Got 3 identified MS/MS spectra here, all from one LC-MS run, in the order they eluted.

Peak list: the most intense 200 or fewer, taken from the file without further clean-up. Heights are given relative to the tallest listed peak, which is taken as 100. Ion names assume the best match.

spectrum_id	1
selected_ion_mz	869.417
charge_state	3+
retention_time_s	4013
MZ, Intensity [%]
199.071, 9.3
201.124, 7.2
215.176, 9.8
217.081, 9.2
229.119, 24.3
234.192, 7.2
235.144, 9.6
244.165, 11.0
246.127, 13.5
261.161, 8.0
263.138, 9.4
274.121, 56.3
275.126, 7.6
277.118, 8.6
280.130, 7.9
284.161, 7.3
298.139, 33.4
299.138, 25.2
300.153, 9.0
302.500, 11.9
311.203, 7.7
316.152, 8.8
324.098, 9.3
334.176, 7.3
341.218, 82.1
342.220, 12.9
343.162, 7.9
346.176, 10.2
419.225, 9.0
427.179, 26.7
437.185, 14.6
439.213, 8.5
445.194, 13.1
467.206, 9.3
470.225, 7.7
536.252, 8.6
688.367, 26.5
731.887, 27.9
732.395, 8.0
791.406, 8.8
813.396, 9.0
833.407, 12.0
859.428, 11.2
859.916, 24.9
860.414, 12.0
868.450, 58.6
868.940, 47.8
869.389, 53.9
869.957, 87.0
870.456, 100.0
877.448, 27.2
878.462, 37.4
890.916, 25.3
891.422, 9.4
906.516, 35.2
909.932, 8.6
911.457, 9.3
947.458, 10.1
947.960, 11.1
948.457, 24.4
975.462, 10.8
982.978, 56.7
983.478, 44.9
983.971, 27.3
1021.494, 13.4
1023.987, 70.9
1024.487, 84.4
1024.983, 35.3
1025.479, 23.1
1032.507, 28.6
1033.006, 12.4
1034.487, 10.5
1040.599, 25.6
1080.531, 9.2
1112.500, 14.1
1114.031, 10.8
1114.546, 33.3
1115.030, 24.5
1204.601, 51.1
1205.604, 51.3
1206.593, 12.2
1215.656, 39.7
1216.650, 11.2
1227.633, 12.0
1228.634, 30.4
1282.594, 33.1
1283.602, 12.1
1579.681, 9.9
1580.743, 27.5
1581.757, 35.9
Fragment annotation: y2 (244.165), y3 (341.218), y15++ (909.932), y16++ (975.462), y17++ (1023.987), y18++ (1080.531), b2 (217.081), b3 (316.152), b4 (445.194), b2-H2O (199.071), b3-H2O (298.139), b4-H2O (427.179), internal PMTH (467.206), y3 M+1 (342.220), y17++ M+1 (1024.487), y17++ M+2 (1024.983), y17++ M+3 (1025.479)
Best candidate: ESVELPMTHPEYYEEMGIKPPK selected as M+2
How sure: fairly high, 90%

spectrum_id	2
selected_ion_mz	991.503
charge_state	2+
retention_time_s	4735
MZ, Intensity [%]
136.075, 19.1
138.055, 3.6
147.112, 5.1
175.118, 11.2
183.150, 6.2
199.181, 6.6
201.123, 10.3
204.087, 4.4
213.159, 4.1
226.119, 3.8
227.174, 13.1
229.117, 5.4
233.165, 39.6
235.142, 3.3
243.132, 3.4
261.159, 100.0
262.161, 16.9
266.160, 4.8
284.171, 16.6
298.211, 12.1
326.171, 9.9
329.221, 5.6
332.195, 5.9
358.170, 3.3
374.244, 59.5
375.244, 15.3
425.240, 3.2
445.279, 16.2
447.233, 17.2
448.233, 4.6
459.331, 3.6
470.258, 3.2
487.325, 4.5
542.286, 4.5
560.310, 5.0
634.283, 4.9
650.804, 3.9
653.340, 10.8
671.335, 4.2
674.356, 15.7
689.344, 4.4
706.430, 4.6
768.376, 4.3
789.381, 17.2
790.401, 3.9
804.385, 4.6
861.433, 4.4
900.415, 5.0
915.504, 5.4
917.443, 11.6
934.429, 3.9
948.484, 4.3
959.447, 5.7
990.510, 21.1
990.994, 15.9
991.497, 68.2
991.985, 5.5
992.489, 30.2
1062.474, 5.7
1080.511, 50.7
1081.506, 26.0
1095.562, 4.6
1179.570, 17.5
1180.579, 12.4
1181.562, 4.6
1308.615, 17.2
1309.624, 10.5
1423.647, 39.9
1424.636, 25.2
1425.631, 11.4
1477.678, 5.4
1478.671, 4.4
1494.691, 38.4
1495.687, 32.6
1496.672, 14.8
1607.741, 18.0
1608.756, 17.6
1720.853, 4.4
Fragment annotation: y1 (147.112), y2 (284.171), y3 (447.233), y4 (560.310), y5 (674.356), y6 (789.381), y7 (917.443), y8 (1080.511), y9 (1179.570), y10 (1308.615), y11 (1423.647), y12 (1494.691), y13 (1607.741), y13++ (804.385), y14 (1720.853), b2 (261.159), b3 (374.244), b4 (487.325), y2-H2O (266.160), y7-NH3 (900.415), y12-NH3 (1477.678), a2 (233.165), a4 (459.331), internal LL-CO (199.181), internal EV-CO (201.123), internal LL (227.174), internal EV (229.117), internal LLA (298.211), internal FLLA (445.279), imm(Y) (136.075), b2 M+1 (262.161), b3 M+1 (375.244), y3 M+1 (448.233), y8 M+1 (1081.506), y9 M+1 (1180.579), y10 M+1 (1309.624), y12-NH3 M+1 (1478.671), y12 M+1 (1495.687), y13 M+1 (1608.756)
Best candidate: LFLLADEVYQDNIYHK selected as M+1
How sure: high, 99%

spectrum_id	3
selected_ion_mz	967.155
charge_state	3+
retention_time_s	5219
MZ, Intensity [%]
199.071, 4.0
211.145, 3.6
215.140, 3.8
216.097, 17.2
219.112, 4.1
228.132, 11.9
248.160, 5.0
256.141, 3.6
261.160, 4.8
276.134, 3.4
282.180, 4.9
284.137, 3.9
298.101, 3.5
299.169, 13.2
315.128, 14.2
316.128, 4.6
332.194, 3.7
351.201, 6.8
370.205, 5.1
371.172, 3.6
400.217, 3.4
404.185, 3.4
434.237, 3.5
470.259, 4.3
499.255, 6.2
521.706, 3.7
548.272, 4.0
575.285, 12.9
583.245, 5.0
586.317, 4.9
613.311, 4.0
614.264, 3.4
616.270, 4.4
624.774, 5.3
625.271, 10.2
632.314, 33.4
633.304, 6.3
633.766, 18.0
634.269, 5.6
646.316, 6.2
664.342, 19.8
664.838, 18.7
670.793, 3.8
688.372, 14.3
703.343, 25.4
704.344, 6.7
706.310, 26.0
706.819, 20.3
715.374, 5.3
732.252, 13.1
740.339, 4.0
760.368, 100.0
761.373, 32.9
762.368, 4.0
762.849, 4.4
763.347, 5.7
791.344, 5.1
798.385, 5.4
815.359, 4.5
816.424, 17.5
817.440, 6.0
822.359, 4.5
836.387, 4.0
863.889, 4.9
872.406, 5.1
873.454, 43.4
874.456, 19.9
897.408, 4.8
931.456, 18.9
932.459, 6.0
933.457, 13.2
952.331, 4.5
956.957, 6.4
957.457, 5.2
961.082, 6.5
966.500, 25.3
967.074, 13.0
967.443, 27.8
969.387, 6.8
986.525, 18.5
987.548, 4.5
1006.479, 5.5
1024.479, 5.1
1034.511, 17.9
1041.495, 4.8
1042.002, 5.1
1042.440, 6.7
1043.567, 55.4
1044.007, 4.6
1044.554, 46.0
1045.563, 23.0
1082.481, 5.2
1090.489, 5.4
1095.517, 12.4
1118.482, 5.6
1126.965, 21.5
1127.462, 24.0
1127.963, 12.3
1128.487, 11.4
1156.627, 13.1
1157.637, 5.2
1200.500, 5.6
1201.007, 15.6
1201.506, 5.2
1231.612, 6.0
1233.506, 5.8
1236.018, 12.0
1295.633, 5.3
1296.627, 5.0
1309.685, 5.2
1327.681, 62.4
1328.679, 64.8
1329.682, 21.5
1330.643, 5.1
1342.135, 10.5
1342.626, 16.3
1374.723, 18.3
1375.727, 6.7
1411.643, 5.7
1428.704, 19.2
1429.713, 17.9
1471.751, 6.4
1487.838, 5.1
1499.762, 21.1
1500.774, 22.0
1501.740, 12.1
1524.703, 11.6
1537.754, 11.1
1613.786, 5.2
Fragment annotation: y5 (575.285), y6 (632.314), y7 (703.343), y8 (760.368), y9 (873.454), y10 (986.525), y11 (1043.567), y12 (1156.627), y14 (1374.723), y15 (1487.838), b6 (732.252), b9 (1042.440), b9++ (521.706), b12++ (670.793), b13 (1411.643), b13++ (706.310), b14 (1524.703), b14++ (762.849), b15++ (836.387), b18++ (956.957), internal ALN (299.169), internal AIF (332.194), internal ALNA (370.205), y7 M+1 (704.344), y8 M+1 (761.373), b14++ M+1 (763.347), y9 M+1 (874.456), b18++ M+1 (957.457), y12 M+1 (1157.637), y14 M+1 (1375.727)
Best candidate: YSHDNDPNVALNAIFALGLIGAGTNNAR selected as M+1
How sure: high, 99%

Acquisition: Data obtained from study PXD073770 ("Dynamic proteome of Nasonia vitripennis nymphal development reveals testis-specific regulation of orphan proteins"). This one is from Nasonia vitripennis. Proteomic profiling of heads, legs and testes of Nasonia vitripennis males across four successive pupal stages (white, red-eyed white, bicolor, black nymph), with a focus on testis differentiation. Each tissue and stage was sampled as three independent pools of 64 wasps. The sample was digested using trypsin. Analysis was carried out on Q Exactive HF.